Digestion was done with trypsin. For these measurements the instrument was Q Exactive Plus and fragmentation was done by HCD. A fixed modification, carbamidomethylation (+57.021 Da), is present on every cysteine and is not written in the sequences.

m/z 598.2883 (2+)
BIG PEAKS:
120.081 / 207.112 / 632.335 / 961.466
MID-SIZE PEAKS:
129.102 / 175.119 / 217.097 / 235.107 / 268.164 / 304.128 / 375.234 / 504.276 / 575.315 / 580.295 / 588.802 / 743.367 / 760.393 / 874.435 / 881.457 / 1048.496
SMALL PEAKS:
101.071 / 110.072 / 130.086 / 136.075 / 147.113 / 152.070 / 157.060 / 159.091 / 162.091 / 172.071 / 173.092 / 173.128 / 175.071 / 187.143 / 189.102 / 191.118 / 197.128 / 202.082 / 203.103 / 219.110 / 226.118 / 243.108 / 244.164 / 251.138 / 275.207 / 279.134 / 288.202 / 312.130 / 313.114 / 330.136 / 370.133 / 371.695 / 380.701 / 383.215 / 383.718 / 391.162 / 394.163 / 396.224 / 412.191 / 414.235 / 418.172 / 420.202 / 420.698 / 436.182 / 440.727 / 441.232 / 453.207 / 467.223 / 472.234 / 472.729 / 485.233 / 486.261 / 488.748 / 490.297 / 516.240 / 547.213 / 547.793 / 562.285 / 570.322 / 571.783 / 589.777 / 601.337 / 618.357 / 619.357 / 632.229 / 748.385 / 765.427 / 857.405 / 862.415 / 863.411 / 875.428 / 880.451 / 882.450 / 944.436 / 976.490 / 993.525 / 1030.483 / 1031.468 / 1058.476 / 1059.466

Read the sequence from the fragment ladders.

Taking the precursor at m/z 598.2883 with its charge of 2+, we get a neutral mass of 1194.562 Da.

With water plus a proton (19.018) as the starting point, the y ladder from the C-terminus reads:
y1 175.119: +156.101 = R
y2 288.202: +113.083 = L/I
y3 375.234: +87.032 = S
y4 504.276: +129.042 = E
y5 575.315: +71.039 = A
y6 632.335: +57.020 = G
y7 760.393: +128.058 = Q
y8 874.435: +114.042 = N
y9 961.466: +87.031 = S
y10 1048.496: +87.030 = S
Remainder from the last y ion to MH+: 147.07 = F

Reading the b ions from the N-terminus, with a proton (1.007) as the start:
b2 235.107: +234.100 = perhaps A + Y, or F + S, or H + P (order unknown)
b4 436.182: +201.075 = perhaps N + S (order unknown)

Record: peptide FSSNQGAESIR, matched; mass 1194.563 Da, calculated. The masses do not tell L from I, so that choice is not read from the ladders.

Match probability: 0.99
Peaks accounted for:
120.08 immonium F
632.34 y6
961.47 y9
207.11 a2
760.39 y7
235.11 b2
1048.50 y10
175.12 y1
874.44 y8
504.28 y4
375.23 y3
217.10 b2-H2O
743.37 y7-NH3
575.32 y5
304.13 b3-H2O
944.44 y9-NH3
202.08 SN internal
1031.47 y10-NH3
101.07 immonium Q
436.18 b4
371.70 y7-H2O(2+)
472.73 y9-NH3(2+)
288.20 y2
589.78 p-NH3(2+)
472.23 y9-H2O(2+)
380.70 y7(2+)
486.26 y4-H2O
1030.48 y10-H2O
243.11 NQ internal
157.06 SS-H2O internal
175.07 SS internal
547.21 b5-NH3
418.17 b4-H2O
857.41 y8-NH3
516.24 y10-NH3(2+)